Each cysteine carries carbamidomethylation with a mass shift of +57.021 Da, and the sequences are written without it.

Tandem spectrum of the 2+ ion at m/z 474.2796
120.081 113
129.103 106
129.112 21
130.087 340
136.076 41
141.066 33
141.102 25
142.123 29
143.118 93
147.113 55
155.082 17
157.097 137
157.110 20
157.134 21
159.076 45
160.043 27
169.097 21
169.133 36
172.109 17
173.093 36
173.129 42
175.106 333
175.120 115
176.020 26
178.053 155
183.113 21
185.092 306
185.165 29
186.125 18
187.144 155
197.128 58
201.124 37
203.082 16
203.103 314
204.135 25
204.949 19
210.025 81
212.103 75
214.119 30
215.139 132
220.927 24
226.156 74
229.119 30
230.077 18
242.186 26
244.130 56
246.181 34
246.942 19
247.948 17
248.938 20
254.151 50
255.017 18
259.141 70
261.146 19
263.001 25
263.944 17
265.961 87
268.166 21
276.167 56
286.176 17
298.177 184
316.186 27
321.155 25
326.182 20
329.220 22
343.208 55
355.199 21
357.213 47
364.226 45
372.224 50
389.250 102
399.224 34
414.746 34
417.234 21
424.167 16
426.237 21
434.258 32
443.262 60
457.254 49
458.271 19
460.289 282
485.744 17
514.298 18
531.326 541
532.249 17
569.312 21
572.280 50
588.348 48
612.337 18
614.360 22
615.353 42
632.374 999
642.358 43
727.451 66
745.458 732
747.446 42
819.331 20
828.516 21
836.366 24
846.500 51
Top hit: TTLLQMLK, probability 75%
Peaks accounted for:
129.103 y1-H2O
130.087 y1-NH3
147.113 y1
175.106 a2
185.092 b2-H2O
187.144 int(TL-CO)
197.128 int(TL-H2O)
203.103 b2
215.139 int(TL)
242.186 y2-H2O
298.177 b3-H2O
316.186 b3
414.746 y7-H2O(2+)
615.353 y5-NH3
632.374 y5
745.458 y6
828.516 y7-H2O
846.500 y7

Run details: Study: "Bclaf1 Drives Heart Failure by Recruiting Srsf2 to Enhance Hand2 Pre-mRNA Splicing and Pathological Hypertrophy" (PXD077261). Origin (species): Mus musculus. Stained gel bands destained, reduced with DTT, alkylated with IAM, in-gel trypsin digestion, C18 desalting. Sample details: extract: gel band, in-gel tryptic digest. Digestion protease: trypsin. Peptides were fragmented with HCD and the spectra were recorded on Q Exactive.